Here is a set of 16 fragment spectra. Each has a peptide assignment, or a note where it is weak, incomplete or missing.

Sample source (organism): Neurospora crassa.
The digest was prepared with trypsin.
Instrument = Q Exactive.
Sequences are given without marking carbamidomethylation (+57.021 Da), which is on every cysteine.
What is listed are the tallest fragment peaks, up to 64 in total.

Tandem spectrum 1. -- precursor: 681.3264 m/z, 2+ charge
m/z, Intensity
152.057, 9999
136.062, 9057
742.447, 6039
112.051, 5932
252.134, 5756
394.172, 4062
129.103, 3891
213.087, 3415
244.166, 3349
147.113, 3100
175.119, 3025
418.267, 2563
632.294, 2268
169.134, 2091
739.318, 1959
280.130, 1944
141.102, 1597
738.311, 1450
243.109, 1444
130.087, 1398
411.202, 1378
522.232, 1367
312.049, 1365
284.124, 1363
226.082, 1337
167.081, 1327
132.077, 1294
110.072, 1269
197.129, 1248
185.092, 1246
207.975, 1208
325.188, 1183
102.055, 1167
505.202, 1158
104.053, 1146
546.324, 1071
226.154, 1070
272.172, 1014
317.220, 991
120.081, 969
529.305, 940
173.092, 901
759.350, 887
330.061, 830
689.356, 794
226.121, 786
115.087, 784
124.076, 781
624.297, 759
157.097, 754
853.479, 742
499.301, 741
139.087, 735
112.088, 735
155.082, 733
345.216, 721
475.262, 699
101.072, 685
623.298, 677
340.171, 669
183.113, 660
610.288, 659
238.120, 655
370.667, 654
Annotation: 147.113 y1 +K; 317.220 y3 +GL; 418.267 y4 +T; 546.324 y5 +Q; 742.447 y7 +PV; 129.103 y1-H2O; 130.087 y1-NH3; 853.479 y8-NH3; 280.130 b3-H3PO4; 394.172 b4-H3PO4; 522.232 b5-H3PO4; 325.188 int QPV; 101.072 imm. Q
Possible peptides:
- (pyro)-QS(ph)VNQPVQTGLK - very strong
Mass error: -0.4 ppm | Protein's organism: Neurospora crassa

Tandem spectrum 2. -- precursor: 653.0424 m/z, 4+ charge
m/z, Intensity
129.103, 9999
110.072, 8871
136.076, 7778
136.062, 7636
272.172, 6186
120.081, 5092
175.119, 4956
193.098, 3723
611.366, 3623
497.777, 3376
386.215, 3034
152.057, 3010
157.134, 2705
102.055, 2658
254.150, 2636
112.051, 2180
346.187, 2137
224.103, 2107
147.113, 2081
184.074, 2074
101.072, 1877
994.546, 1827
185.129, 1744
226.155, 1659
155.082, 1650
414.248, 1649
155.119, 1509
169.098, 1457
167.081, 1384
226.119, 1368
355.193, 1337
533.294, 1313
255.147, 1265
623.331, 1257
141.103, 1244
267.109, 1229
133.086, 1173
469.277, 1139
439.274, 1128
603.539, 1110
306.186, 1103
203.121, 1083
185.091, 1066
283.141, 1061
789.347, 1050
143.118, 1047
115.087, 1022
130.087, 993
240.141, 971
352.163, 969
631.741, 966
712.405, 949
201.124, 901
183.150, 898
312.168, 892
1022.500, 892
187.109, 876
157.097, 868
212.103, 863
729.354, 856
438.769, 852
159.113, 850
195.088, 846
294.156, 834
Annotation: 175.119 y1 +R; 386.215 y3 +PN; 611.366 y5 +PK; 306.186 y5++; 712.405 y6 +T; 994.546 y9 +PGQ; 497.777 y9++; 533.294 y10++ +A; 185.129 b2 +AL; 254.150 b3-H3PO4; 157.134 a2; 226.119 int APG; 283.141 int PGQ; 101.072 imm. Q; 102.055 imm. E; 110.072 imm. H; 120.081 imm. F
Possible peptides:
- ALS(ph)PGFHEDDEHEAPGQTPKPNR - strong
Mass error: +2.3 ppm | Protein's organism: Neurospora crassa

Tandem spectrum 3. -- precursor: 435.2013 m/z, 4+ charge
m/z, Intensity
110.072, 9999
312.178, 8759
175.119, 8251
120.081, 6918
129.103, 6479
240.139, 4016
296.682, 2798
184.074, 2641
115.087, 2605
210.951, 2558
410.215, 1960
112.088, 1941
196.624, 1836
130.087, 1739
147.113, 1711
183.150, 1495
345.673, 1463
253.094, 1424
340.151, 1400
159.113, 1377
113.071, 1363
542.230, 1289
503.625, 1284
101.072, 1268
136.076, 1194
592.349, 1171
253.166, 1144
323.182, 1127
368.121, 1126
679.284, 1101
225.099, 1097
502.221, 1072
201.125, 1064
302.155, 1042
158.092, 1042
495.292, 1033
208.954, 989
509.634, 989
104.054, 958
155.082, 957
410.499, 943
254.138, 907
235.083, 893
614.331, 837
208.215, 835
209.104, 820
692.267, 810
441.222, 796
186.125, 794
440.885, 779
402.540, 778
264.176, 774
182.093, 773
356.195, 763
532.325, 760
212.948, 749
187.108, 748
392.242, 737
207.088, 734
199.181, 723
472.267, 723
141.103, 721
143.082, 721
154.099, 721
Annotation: 175.119 y1 +R; 312.178 y2 +H; 542.230 y4 +DD; 679.284 y5 +H; 340.151 y5++; 158.092 y1-NH3; 502.221 y9-NH3++; 323.182 b3-H3PO4; 410.215 b4-H3PO4; 254.138 b5-H3PO4++; 368.121 int HDD; 101.072 imm. Q; 110.072 imm. H; 112.088 imm. R-NH3
Possible peptides:
- S(ph)PRSPIQAAAHDDHR - weak
- SPRS(ph)PIQAAAHDDHR - weak
Protein's organism: Neurospora crassa

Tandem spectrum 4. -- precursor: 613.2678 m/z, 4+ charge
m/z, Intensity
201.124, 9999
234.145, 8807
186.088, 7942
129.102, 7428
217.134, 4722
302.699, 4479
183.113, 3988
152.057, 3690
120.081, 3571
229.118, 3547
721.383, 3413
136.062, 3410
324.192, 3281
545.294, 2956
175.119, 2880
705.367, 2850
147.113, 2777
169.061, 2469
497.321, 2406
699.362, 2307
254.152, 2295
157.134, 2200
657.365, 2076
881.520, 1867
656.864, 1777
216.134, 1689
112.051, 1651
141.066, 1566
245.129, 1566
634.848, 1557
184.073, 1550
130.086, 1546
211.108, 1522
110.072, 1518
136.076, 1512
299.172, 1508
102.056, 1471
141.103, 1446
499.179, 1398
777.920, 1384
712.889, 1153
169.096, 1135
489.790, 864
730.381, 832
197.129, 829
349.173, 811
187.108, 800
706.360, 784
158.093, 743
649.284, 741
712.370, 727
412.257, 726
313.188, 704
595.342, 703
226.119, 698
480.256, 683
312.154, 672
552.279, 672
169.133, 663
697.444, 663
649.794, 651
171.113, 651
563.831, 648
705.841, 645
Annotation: 147.113 y1 +K; 234.145 y2 +S; 349.173 y3 +D; 545.294 y5 +PV; 229.118 b2 +EV; 657.365 b6; 129.102 y1-H2O; 130.086 y1-NH3; 216.134 y2-H2O; 211.108 b2-H2O; 324.192 b3-H2O; 102.056 a1; 201.124 a2; 312.154 int PVD; 110.072 imm. H; 120.081 imm. F
Possible peptides:
- EVLAPFS(ph)M(ox)SHTNGRTT(ph)PVDSK - very weak
- EVLAPFSM(ox)S(ph)HTNGRTT(ph)PVDSK - very weak
- EVLAPFS(ph)M(ox)S(ph)HTNGRTTPVDSK - very weak
- EVLAPFS(ph)M(ox)SHT(ph)NGRTTPVDSK - very weak

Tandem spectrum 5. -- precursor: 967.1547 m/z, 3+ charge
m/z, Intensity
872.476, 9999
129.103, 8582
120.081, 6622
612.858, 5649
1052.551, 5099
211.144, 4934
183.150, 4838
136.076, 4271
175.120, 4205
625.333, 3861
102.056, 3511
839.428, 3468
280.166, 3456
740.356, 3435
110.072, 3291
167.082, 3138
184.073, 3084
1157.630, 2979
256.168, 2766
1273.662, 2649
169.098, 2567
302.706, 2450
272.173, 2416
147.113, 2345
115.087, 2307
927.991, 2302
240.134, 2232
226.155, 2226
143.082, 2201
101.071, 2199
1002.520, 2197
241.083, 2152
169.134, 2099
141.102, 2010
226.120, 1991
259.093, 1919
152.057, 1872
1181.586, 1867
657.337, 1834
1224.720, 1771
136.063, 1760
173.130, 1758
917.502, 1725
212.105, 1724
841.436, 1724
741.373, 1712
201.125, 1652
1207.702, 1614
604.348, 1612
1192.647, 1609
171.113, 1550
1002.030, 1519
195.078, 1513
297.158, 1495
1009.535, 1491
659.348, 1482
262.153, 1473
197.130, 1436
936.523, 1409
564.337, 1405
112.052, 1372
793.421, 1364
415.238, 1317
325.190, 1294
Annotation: 175.120 y1 +R; 272.173 y2 +P; 564.337 y10++; 1224.720 y11 +P; 612.858 y11++; 872.476 y16++; 936.523 y17++ +Q; 1002.030 y18++ +M; 1052.551 y19++ +T; 1157.630 y21++ +PI; 143.082 b2 +AA; 256.168 b3 +L; 1207.702 y11-NH3; 604.348 y11-NH3++; 927.991 y17-NH3++; 1273.662 y23-H3PO4++; 115.087 a2; 101.071 imm. Q; 120.081 imm. F; 136.076 imm. Y
Possible peptides:
- AALYS(ph)PITMQPSSTFPPISTITSRPR - strong
Mass error: +2.5 ppm | Protein's organism: Neurospora crassa

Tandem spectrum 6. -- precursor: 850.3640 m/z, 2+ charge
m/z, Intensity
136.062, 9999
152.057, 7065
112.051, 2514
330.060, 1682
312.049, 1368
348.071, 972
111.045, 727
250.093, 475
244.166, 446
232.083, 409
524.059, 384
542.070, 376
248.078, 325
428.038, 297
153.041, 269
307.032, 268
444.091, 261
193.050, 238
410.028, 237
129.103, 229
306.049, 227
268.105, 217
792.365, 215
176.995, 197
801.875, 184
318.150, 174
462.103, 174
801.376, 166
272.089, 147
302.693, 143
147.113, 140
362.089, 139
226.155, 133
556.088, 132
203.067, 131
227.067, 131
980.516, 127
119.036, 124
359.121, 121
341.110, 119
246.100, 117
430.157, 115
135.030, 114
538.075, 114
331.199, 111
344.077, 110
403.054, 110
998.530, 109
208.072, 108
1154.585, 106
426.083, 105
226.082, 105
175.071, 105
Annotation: 147.113 y1 +K; 244.166 y2 +P; 331.199 y3 +S; 998.530 y9; 203.067 b2 +DS; 129.103 y1-H2O; 226.155 y2-H2O; 980.516 y9-H2O; 1154.585 y11-H3PO4; 272.089 b3-H2O; 359.121 b4-H2O; 430.157 b5-H2O; 175.071 a2; 801.376 p-H3PO4++; 801.875 p-H3PO4++ iso1
Possible peptides:
- DSSSASS(ph)PTRPSESPK - very weak
- DSSS(ph)ASSPTRPSESPK - very weak
- DSS(ph)SASSPTRPSESPK - very weak
- DSSSAS(ph)SPTRPSESPK - very weak
Protein's organism: Neurospora crassa

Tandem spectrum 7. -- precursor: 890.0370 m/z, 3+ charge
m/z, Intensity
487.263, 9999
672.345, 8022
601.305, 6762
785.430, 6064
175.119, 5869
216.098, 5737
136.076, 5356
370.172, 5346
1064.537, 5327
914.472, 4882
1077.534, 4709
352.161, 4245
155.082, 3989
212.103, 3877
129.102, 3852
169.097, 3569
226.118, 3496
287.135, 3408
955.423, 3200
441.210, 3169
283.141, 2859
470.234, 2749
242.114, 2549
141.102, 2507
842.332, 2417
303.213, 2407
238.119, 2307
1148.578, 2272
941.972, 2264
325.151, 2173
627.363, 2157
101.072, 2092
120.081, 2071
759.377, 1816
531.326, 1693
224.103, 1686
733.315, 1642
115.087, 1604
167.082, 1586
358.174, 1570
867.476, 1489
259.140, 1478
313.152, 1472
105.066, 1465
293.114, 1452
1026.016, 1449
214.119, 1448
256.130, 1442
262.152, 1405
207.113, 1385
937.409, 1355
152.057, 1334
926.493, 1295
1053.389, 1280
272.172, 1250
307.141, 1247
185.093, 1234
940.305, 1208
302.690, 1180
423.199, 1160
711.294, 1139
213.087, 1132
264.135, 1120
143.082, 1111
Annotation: 175.119 y1 +R; 262.152 y2 +S; 487.263 y4 +PQ; 601.305 y5 +N; 672.345 y6 +A; 785.430 y7 +L; 914.472 y8 +E; 1077.534 y9 +Y; 1148.578 y10 +A; 759.377 y14++; 470.234 y4-NH3; 940.305 b9-H3PO4; 1053.389 b10-H3PO4; 224.103 int PGS-H2O; 242.114 int PGS; 283.141 int ANP; 287.135 int SQA; 313.152 int PQS; 370.172 int PGSQ; 441.210 int PGSQA; 101.072 imm. Q; 136.076 imm. Y
Possible peptides:
- ADS(ph)T(ph)LSDGMLPGSQAYELANPQSR - very weak
- ADS(ph)TLS(ph)DGMLPGSQAYELANPQSR - very weak
- ADST(ph)LS(ph)DGMLPGSQAYELANPQSR - very weak
Protein's organism: Neurospora crassa

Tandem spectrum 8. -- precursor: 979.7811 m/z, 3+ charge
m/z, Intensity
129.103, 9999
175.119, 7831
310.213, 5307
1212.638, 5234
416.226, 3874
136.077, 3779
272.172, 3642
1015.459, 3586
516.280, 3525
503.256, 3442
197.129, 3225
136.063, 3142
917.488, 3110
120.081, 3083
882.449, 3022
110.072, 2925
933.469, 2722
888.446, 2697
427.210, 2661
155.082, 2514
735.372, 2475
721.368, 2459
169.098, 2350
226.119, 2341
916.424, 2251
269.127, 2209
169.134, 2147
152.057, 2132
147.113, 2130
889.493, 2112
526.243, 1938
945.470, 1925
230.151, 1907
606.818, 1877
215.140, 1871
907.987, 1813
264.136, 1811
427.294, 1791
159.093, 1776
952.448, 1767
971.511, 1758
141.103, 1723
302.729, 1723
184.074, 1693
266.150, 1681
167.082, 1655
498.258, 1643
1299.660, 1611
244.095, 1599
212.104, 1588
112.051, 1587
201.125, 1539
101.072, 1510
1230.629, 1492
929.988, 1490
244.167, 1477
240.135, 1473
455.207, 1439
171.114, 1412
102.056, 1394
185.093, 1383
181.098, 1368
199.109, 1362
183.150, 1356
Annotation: 175.119 y1 +R; 416.226 y4 +PSG; 503.256 y5 +S; 945.470 y9; 1212.638 y12 +PGL; 606.818 y12++; 1299.660 y13 +S; 1015.459 b9-H3PO4; 102.056 a1; 215.140 a2; 212.104 int PGG; 526.243 int PGGGWA; 159.093 imm. W
Possible peptides:
- (ac)-SLSRS(ph)PS(ph)PVPGGGWASPGLTNNLSPSGR - weak
- (ac)-S(ph)LSRSPS(ph)PVPGGGWASPGLTNNLSPSGR - very weak
- (ac)-SLS(ph)RSPS(ph)PVPGGGWASPGLTNNLSPSGR - very weak
- (ac)-S(ph)LSRS(ph)PSPVPGGGWASPGLTNNLSPSGR - very weak

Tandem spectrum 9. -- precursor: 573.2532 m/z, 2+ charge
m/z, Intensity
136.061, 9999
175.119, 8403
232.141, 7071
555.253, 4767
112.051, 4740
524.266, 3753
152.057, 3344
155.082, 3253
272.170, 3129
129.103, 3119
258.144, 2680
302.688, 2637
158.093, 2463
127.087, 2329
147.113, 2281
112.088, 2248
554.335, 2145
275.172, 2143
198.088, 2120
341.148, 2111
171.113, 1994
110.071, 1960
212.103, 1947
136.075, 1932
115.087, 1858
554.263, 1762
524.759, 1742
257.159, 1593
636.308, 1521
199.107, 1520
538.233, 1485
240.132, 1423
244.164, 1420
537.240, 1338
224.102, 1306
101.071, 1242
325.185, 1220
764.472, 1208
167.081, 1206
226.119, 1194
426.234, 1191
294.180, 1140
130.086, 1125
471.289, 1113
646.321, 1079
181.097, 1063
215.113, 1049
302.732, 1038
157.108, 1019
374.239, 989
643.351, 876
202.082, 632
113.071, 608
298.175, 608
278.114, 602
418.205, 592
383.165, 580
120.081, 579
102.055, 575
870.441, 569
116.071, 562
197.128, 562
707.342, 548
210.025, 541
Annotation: 175.119 y1 +R; 636.308 y6; 707.342 y7 +A; 171.113 b2 +LG; 258.144 b3 +S; 157.108 y1-H2O; 158.093 y1-NH3; 643.351 y7-CH4SO; 240.132 b3-H2O; 524.266 p-H3PO4++; 112.088 imm. R-NH3
Possible peptides:
- LGST(ph)AGSM(ox)GLR - moderate
- LGS(ph)TAGSM(ox)GLR - very weak
Protein's organism: Neurospora crassa

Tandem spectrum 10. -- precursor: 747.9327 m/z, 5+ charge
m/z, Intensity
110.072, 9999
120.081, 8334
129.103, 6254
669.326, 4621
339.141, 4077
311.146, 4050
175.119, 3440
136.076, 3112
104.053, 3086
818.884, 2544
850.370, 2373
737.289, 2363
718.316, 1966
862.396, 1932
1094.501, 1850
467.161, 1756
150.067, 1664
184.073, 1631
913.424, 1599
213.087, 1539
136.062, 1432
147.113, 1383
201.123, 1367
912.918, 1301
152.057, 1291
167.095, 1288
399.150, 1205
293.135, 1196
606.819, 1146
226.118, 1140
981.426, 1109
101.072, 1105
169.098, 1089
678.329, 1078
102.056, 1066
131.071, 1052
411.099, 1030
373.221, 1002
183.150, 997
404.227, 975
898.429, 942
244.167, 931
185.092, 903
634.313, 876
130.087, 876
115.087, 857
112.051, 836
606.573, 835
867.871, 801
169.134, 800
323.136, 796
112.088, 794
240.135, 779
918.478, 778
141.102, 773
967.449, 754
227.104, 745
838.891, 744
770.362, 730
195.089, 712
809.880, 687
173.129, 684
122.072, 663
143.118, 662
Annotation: 175.119 y1 +R; 404.227 y3 +QT; 634.313 y5 +TE; 898.429 y7 +YT; 718.316 y11++; 867.871 y14++ +PSD; 339.141 b4; 737.289 b8; 850.370 b9 +L; 838.891 b16++; 967.449 y8-H3PO4; 669.326 y11-H3PO4++; 770.362 y13-H3PO4++; 818.884 y14-H3PO4++; 862.396 y15-H3PO4++; 912.918 y16-H3PO4++; 1094.501 y19-H3PO4++; 184.073 b3-H2O; 311.146 a4; 167.095 int GH-CO; 185.092 int SP; 195.089 int GH; 213.087 int PD; 227.104 int PE; 399.150 int PDAD; 101.072 imm. Q; 102.056 imm. E; 104.053 imm. M; 110.072 imm. H; 112.088 imm. R-NH3; 136.076 imm. Y; 913.424 y16-H3PO4++ iso1
Possible peptides:
- GSGHPDADLMNNKLPEHTSPSDVRDS(ph)YTTEQTR - strong
- GSGHPDADLMNNKLPEHTSPSDVRDSYT(ph)TEQTR - very weak
Mass error: +0.1 ppm | Protein's organism: Neurospora crassa

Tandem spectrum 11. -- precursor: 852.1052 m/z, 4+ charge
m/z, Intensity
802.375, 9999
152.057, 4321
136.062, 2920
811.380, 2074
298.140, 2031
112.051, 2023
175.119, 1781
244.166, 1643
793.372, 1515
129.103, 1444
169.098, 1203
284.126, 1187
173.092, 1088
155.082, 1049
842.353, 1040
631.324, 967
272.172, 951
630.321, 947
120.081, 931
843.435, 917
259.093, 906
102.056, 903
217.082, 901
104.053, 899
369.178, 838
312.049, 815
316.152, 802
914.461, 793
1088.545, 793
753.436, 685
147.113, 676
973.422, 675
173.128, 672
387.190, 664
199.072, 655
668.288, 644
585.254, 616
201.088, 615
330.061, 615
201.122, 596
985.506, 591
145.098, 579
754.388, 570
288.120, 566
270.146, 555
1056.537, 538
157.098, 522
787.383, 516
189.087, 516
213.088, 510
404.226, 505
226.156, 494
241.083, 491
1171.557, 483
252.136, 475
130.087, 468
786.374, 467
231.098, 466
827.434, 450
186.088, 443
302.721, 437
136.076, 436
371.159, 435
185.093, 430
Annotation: 147.113 y1 +K; 244.166 y2 +P; 173.092 b2 +AT; 129.103 y1-H2O; 130.087 y1-NH3; 226.156 y2-H2O; 843.435 y8-H3PO4; 914.461 y9-H3PO4; 985.506 y10-H3PO4; 1056.537 y11-H3PO4; 1171.557 y12-H3PO4; 155.082 b2-H2O; 284.126 b3-H2O; 145.098 a2; 102.056 imm. E; 104.053 imm. M
Possible peptides:
- ATEEPAESAETVDTMDTTADADAAAASS(ph)DEKPK - weak
- ATEEPAESAETVDTMDTTADADAAAAS(ph)SDEKPK - weak
Protein's organism: Neurospora crassa

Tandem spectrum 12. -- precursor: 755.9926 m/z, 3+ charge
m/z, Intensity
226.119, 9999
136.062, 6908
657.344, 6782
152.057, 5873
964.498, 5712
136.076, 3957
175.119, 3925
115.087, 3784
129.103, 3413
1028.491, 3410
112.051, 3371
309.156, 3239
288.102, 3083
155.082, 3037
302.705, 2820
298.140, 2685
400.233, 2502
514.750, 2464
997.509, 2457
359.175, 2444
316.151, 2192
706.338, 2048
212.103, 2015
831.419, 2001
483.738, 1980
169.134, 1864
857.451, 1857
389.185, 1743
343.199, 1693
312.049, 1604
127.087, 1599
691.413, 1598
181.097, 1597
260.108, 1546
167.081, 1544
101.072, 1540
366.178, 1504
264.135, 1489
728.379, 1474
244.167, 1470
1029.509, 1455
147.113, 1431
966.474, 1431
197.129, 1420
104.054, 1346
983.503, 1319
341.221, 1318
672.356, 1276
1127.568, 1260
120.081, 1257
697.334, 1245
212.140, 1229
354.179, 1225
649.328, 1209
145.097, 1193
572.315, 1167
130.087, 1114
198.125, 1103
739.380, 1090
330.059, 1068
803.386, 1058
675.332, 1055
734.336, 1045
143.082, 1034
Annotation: 175.119 y1 +R; 400.233 y3 +PQ; 675.332 y5 +QM(ox); 803.386 y6 +Q; 1028.491 y8 +PQ; 514.750 y8++; 964.498 y8-CH4SO; 288.102 b3-H2O; 101.072 imm. Q; 104.054 imm. M; 136.076 imm. Y
Possible peptides:
- SSMVGPPNPQY(ph)PQQQM(ox)PQR - weak
- S(ph)SMVGPPNPQYPQQQM(ox)PQR - very weak
- SS(ph)MVGPPNPQYPQQQM(ox)PQR - very weak
Protein's organism: Neurospora crassa

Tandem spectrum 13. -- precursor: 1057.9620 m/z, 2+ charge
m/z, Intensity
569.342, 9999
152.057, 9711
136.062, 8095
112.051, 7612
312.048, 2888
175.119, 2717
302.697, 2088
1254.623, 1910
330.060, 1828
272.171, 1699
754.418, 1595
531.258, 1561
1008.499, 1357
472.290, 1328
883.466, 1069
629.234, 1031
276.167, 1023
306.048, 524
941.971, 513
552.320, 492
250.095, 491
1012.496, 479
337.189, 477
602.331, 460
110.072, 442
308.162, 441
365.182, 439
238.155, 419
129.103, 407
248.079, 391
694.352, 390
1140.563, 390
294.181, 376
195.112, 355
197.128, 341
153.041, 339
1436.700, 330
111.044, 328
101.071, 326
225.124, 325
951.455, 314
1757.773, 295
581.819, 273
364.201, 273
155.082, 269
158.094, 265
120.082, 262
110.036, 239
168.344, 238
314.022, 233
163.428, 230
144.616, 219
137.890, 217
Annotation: 175.119 y1 +R; 276.167 y2 +T; 472.290 y4 +PV; 569.342 y5 +P; 754.418 y7 +GQ; 883.466 y8 +E; 1012.496 y9 +E; 1140.563 y10 +Q; 1254.623 y11 +N; 158.094 y1-NH3; 552.320 y5-NH3; 1436.700 y13-H3PO4; 225.124 b2-NH3; 101.071 a1; 294.181 int PPV
Possible peptides:
- QLT(ph)GTT(ph)VNQEEGQPPVTR - weak
- QLTGT(ph)T(ph)VNQEEGQPPVTR - very weak
- QLT(ph)GT(ph)TVNQEEGQPPVTR - very weak
Protein's organism: Neurospora crassa

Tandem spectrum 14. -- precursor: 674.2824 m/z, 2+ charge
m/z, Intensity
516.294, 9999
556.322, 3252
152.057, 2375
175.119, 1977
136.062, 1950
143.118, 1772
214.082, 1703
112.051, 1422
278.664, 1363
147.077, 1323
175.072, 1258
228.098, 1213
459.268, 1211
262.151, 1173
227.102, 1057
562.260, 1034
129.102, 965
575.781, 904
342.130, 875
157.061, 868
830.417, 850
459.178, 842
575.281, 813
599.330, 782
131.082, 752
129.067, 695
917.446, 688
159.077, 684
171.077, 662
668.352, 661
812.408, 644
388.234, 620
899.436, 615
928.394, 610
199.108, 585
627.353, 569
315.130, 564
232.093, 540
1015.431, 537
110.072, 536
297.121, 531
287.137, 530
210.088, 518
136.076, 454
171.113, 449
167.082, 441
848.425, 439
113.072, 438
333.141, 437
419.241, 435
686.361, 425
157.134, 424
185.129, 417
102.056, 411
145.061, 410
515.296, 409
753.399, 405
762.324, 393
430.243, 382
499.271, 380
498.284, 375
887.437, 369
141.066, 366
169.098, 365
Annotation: 175.119 y1 +R; 419.241 y3 +PF; 516.294 y4 +P; 928.394 y8; 1015.431 y9 +S; 175.072 b2 +SS; 232.093 b3 +G; 333.141 b4 +T; 498.284 y4-H2O; 499.271 y4-NH3; 599.330 y5-H3PO4; 686.361 y6-H3PO4; 830.417 y8-H3PO4; 917.446 y9-H3PO4; 157.061 b2-H2O; 214.082 b3-H2O; 315.130 b4-H2O; 147.077 a2
Possible peptides:
- SSGTSGSST(ph)PPFR - strong
- SSGTSGSS(ph)TPPFR - very weak
Mass error: -0.1 ppm | Protein's organism: Neurospora crassa

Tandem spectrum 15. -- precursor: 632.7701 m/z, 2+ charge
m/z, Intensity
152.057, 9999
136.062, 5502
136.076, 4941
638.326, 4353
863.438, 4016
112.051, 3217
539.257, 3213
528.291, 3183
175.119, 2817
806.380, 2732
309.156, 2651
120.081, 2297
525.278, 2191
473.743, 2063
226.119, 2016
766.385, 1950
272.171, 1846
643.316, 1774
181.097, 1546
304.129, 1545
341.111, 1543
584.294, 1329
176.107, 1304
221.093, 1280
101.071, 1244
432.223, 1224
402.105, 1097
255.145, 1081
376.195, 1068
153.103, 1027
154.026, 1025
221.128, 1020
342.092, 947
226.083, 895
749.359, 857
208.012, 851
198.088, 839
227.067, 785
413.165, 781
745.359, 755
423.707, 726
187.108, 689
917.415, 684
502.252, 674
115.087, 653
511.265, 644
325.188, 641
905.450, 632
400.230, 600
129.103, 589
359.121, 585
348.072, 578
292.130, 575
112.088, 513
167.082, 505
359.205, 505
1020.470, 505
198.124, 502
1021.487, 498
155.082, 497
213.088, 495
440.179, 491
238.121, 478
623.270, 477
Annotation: 175.119 y1 +R; 376.195 y3 +SN; 539.257 y4 +Y; 638.326 y5 +V; 766.385 y6 +Q; 863.438 y7 +P; 432.223 y7++; 221.093 b2 +YG; 402.105 b3 +T(ph); 749.359 y6-NH3; 423.707 y7-NH3++; 473.743 y8-H3PO4++; 502.252 y9-H3PO4++; 304.129 b3-H3PO4; 325.188 int PQV; 101.071 imm. Q; 112.088 imm. R-NH3; 136.076 imm. Y
Possible peptides:
- YGT(ph)PQVYSNR - very strong
Mass error: -2.3 ppm | Protein's organism: Neurospora crassa

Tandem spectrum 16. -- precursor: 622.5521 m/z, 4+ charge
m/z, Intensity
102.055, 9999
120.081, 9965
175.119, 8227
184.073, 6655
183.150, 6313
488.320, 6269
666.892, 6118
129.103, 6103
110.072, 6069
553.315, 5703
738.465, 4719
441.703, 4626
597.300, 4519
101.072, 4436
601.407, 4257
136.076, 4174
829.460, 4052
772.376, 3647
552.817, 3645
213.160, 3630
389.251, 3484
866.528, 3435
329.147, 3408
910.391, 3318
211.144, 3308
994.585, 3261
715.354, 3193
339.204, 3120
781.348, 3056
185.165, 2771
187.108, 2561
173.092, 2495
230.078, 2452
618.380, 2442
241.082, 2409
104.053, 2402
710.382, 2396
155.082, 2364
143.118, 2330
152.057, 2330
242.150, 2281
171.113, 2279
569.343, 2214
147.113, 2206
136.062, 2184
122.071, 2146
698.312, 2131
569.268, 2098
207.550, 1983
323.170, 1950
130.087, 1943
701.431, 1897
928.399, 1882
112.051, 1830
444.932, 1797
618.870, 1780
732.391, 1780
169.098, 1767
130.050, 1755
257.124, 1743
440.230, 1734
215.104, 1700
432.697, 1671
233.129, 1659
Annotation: 175.119 y1 +R; 389.251 y3 +TL; 488.320 y4 +V; 601.407 y5 +I; 738.465 y6 +H; 866.528 y7 +Q; 994.585 y8 +Q; 666.892 y11++ +PLQ; 444.932 y11+++; 552.817 y9-H2O++; 553.315 y9-NH3++; 440.230 b4-H3PO4; 569.268 b5-H3PO4; 698.312 b6-H3PO4; 928.399 b8-H3PO4; 102.055 a1; 173.092 a2; 339.204 int PLQ; 101.072 imm. Q; 110.072 imm. H
Possible peptides:
- EAT(ph)REETEEPLQQQHIVTLR - moderate
- EATREET(ph)EEPLQQQHIVTLR - very weak
Protein's organism: Neurospora crassa